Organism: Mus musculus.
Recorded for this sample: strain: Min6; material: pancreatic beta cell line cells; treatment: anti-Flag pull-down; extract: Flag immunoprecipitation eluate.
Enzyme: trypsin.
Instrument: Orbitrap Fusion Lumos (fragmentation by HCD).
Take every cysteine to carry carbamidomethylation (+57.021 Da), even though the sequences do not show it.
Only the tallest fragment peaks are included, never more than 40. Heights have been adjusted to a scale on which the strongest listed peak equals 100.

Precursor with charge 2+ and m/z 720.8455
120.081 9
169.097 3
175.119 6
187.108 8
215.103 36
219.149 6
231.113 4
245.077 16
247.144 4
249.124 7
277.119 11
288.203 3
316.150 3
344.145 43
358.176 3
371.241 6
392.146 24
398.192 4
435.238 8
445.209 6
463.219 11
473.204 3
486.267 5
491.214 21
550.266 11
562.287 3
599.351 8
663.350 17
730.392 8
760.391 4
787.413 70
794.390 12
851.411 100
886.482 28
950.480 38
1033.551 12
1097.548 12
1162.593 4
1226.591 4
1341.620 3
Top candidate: VDEFVGMLDM[Oxidation]IR
Posterior probability: 0.99
PTMs: oxidation on M10
Formula: C62H101N15O20S2
Calculated mass: 1439.6789 Da
Precursor mass error: -1.7 ppm
Backbone bonds with an ion: 11 of 11
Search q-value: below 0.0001
Source protein: Biogenesis of lysosome-related organelles complex 1 subunit 4 (Bloc1s4, Q8VED2)
Ions assigned:
ion	m/z
imm(F)	120.081
y(1)	175.119
a(2)	187.108
b(2)	215.103
internal FV-CO	219.149
internal DE	245.077
internal FV	247.144
internal EF-CO	249.124
internal EF	277.119
y(2)	288.203
a(3)	316.150
b(3)	344.145
y(3)-CH4SO	371.241
internal DEF	392.146
y(3)	435.238
a(4)	463.219
b(4)-H2O	473.204
y(4)-CH4SO	486.267
b(4)	491.214
y(4)	550.266
y(5)-CH4SO	599.351
y(5)	663.350
y(6)-CH4SO	730.392
y(7)-CH4SO	787.413
y(6)	794.390
y(7)	851.411
y(8)-CH4SO	886.482
y(8)	950.480
y(9)-CH4SO	1033.551
y(9)	1097.548
y(10)-CH4SO	1162.593
y(10)	1226.591
y(11)	1341.620